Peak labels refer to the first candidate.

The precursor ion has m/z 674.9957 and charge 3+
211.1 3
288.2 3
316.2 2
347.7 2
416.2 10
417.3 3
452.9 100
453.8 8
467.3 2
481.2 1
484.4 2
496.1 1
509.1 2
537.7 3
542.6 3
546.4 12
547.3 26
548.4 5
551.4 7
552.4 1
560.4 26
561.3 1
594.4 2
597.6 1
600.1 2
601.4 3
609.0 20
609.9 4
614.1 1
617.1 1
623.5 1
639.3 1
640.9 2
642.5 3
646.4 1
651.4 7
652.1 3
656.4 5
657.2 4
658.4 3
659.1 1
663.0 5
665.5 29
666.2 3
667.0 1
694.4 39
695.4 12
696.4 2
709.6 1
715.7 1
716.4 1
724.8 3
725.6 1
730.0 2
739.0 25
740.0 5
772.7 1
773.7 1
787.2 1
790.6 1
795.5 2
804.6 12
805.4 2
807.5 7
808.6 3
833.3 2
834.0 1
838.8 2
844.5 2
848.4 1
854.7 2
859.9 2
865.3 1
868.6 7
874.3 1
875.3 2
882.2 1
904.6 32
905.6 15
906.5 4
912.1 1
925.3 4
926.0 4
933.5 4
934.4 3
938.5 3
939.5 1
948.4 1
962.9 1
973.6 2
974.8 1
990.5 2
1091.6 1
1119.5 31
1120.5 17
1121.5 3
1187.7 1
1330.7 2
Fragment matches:
288.2	y2 +LR
416.2	y3 +Q
547.3	y4 +M
694.4	y5 +F
807.5	y6 +L
904.6	y7 +P
452.9	y7^2
938.5	y15^2
933.5	b7
1119.5	b9 +GE
560.4	b9^2
609.0	b10^2 +P
665.5	b11^2 +L
739.0	b12^2 +F
804.6	b13^2 +M
868.6	b14^2 +Q
601.4	y10-H2O^2
551.4	b9-H2O^2
656.4	b11-H2O^2
730.0	b12-H2O^2
417.3	y3 13C
548.4	y4 13C
695.4	y5 13C
808.6	y6 13C
905.6	y7 13C
934.4	b7 13C
1120.5	b9 13C
Proposed sequence: FQDHLYEGEPLFMQLR 99%
PTMs: none
Molecular formula: C93H135N23O26S
Mass error: -0.8 ppm
Backbone bonds with an ion: 8 of 15
Precursor neutral mass: 2021.965 Da

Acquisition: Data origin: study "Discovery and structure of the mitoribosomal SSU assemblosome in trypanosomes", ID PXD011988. The biological source of the sample is Trypanosoma brucei brucei TREU927. Experimental condition: strain: TREU927; material: affinity-purified mitoribosomal small subunit assembly intermediate. For digestion, trypsin was used. Instrument: LTQ Orbitrap Elite. Fragment tolerance: 0.5 m/z.